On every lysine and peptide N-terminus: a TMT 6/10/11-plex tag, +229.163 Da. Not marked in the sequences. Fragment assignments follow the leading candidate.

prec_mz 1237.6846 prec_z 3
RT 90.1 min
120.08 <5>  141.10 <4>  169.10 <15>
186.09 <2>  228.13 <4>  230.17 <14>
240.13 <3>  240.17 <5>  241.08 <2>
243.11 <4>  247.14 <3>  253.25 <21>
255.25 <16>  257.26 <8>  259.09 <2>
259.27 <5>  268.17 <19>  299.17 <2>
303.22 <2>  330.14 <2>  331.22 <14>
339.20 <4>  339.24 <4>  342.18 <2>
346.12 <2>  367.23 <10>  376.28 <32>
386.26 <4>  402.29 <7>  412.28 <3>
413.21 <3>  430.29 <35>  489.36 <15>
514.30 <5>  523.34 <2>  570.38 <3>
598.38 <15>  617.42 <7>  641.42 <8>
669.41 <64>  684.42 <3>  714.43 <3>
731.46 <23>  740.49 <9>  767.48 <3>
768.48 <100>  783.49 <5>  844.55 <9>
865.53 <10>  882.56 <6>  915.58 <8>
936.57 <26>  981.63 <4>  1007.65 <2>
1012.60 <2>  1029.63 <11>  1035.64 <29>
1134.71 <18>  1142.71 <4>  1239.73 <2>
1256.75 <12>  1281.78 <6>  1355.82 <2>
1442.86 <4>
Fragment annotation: 376.28 -> y1 +K, 489.36 -> y2 +I, 617.42 -> y3 +Q, 731.46 -> y4 +N, 844.55 -> y5 +I, 915.58 -> y6 +A, 1029.63 -> y7 +N, 1142.71 -> y8 +L, 1256.75 -> y9 +N, 1355.82 -> y10 +V, 1442.86 -> y11 +S, 331.22 -> b1 +T, 430.29 -> b2 +V, 598.38 -> b4 +PA, 669.41 -> b5 +A, 768.48 -> b6 +V, 865.53 -> b7 +P, 936.57 -> b8 +A, 1035.64 -> b9 +V, 1134.71 -> b10 +V, 1281.78 -> b11 +F, 714.43 -> y4-NH3, 1012.60 -> y7-NH3, 1239.73 -> y9-NH3, 412.28 -> b2-H2O, 303.22 -> a1, 402.29 -> a2, 570.38 -> a4, 641.42 -> a5, 740.49 -> a6, 1007.65 -> a9, 141.10 -> internal PA-CO, 169.10 -> internal PA, 186.09 -> internal GQ, 228.13 -> internal NL, 240.13 -> internal PAA, 241.08 -> internal EE-H2O, 243.11 -> internal NQ, 247.14 -> internal VF, 259.09 -> internal EE, 268.17 -> internal VPA, 299.17 -> internal LNA, 330.14 -> internal SGGQ, 339.20 -> internal VPAA, 342.18 -> internal NLN, 346.12 -> internal SEE, 367.23 -> internal VPAV, 413.21 -> internal NLNA, 514.30 -> internal PAVVF, 120.08 -> imm(F), 230.17 -> cleaved tag
Best hit: TVPAAVPAVVFLSGGQSEEEASVNLNAINQIK (0.99)
Calculated mass: 3710.0296 Da
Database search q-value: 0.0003
Residues the ladder does not order: P3-A4, L12-A21

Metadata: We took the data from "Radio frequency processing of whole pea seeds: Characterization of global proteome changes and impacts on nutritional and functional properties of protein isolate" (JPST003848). Species sampled: Lathyrus oleraceus subsp. oleraceus. Sample details: material: seed protein isolate. The enzyme used for digestion was trypsin. Run on Q Exactive.